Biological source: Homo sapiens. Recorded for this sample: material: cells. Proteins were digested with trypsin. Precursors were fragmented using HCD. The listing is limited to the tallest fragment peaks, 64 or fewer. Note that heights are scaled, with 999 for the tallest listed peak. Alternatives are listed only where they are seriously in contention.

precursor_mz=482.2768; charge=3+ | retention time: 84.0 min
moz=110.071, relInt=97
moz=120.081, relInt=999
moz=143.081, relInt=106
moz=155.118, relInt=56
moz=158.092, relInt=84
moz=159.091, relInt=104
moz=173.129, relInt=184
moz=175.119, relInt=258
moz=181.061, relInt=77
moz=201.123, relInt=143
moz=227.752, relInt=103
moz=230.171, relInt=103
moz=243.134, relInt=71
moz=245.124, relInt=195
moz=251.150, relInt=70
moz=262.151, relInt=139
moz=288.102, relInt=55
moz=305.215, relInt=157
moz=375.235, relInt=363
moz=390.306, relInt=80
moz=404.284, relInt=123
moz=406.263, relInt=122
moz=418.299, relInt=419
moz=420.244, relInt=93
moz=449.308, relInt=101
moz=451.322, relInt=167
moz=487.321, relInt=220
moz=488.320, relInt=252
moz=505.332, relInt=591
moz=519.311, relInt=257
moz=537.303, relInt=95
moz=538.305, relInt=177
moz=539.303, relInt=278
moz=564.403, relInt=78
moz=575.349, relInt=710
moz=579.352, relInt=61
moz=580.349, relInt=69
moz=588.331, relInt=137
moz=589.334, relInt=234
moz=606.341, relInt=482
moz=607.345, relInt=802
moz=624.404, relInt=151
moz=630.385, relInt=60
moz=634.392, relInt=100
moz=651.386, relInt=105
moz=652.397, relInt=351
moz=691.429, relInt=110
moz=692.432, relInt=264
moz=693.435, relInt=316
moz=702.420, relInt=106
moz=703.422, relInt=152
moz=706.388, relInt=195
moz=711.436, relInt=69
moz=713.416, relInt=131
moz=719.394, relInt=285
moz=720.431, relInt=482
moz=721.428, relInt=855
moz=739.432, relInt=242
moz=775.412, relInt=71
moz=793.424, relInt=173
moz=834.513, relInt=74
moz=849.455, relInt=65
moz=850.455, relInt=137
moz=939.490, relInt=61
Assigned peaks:
imm F	120.081
b4-H2O+	721.428
y5+	575.349
b2+	505.332
b1+	418.299
y3+	375.235
b3+	652.397
y1+	175.119
y4+	488.320
b4+	739.432
b2-H2O+	487.321
y6+	706.388
y2-NH3+	245.124
int. SL-CO	173.129
y7+	793.424
cleaved tag	305.215
a3+	624.404
int. SL	201.123
y2+	262.151
b3-H2O+	634.392
y1-NH3+	158.092
a1+	390.306
y7-H2O+	775.412
a4+	711.436
b6-H2O+	939.490
ID: (tmtpro)-LSFSMSLLSR - 99%
Modified residues: a TMTpro tag on the N-terminus
Elemental formula: C58[13C]7H110N14[15N]2O18S
Monoisotopic mass: 1443.8080 Da
Share of listed intensity explained: 52%
From protein: Helicase MOV-10 (MOV10, Q9HCE1)
Residues whose order the peaks leave open: none